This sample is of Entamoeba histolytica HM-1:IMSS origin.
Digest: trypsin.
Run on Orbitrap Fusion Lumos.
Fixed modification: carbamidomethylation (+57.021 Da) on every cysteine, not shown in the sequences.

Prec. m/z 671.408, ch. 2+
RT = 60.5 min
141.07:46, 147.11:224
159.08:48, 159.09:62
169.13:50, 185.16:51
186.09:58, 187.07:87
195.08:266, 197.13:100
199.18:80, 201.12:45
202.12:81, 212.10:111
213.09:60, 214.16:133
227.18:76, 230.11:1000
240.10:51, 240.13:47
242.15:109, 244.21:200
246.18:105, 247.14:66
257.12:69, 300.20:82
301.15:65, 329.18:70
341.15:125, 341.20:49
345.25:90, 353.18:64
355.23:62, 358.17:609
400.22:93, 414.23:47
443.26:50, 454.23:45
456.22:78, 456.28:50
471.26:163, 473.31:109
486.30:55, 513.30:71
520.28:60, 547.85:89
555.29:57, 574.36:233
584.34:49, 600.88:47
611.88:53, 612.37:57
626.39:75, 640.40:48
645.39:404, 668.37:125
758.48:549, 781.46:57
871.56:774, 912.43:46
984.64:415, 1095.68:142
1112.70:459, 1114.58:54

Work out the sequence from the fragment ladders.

The precursor at m/z 671.408, charge 2+, has a neutral mass of 1340.801 Da.

y ions, from the C-terminus, starting at water plus a proton (19.018):
y1 147.11: +128.09 = K
y2 246.18: +99.07 = V
y3 345.25: +99.07 = V
y4 473.31: +128.06 = Q
y5 574.36: +101.05 = T
y6 645.39: +71.03 = A
y7 758.48: +113.09 = L/I
y8 871.56: +113.08 = L/I
y9 984.64: +113.08 = L/I
y10 1112.70: +128.06 = Q
From: last y ion; to: whole peptide (MH+); difference: 229.11 = a mass that would fit Q + T

b series, N-terminal end first, starting from the mass of a proton (1.007):
b2 230.11: +229.10 = a mass that would fit Q + T
b3 358.17: +128.06 = Q
b4 471.26: +113.09 = L/I
b5 584.34: +113.08 = L/I

Sequence with mass gaps: <229.10>QLLLATQVVK. Read L as L or I.

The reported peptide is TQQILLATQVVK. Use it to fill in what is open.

Gap 229.10 -> TQ (229.106)
Its calculated mass is 1340.803 Da, and the precursor gives 1340.801.

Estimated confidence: 99%
Explained peaks: 147.11 [y1], 199.18 [int IL-CO], 202.12 [a2], 212.10 [b2-H2O], 213.09 [b2-NH3], 214.16 [int QI-CO], 227.18 [int IL], 230.11 [b2], 242.15 [int QI], 246.18 [y2], 257.12 [int QQ], 301.15 [int ATQ], 329.18 [int TQV], 341.15 [b3-NH3], 345.25 [y3], 355.23 [int QIL], 358.17 [b3], 400.22 [int ATQV], 414.23 [int LATQ], 443.26 [a4], 454.23 [b4-NH3], 456.28 [y4-NH3], 471.26 [b4], 473.31 [y4], 547.85 [y10-H2O++], 574.36 [y5], 584.34 [b5], 611.88 [y11-H2O++], 612.37 [y11-NH3++], 645.39 [y6], 758.48 [y7], 871.56 [y8], 984.64 [y9], 1095.68 [y10-NH3], 1112.70 [y10]